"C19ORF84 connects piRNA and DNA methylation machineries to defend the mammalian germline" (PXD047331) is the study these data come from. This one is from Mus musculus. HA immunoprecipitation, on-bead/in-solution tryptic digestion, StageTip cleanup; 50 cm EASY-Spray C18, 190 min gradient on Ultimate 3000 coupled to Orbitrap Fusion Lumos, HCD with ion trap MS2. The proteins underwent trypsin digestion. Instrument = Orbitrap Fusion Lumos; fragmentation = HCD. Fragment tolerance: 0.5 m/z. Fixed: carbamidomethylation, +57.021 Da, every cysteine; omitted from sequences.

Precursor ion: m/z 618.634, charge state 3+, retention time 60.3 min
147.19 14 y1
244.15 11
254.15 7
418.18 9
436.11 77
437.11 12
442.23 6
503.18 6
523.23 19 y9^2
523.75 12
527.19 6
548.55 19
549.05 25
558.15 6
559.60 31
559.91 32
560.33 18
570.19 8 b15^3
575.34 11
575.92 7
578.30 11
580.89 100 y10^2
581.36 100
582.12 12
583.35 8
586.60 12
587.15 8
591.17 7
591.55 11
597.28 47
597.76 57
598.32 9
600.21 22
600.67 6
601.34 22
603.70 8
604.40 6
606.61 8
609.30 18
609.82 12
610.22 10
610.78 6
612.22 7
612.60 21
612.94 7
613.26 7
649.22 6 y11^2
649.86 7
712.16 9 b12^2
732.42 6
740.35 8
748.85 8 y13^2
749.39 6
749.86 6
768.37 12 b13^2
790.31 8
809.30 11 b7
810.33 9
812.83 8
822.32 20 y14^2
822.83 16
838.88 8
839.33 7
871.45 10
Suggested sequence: LPM[Oxidation]QAHDSHEM[Oxidation]LLTAK
Probability: 0.95
Next best: none found
Calculated monoisotopic mass: 1852.8812 Da
Matched intensity: 20%
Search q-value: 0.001
Protein: Breast cancer anti-estrogen resistance protein 3 homolog (Bcar3, Q9QZK2)
Location: 441-456
Observed mass: 1852.880 Da
Stretches of unproven order: L1-P2, Q4-A5, S8-L12, T14-A15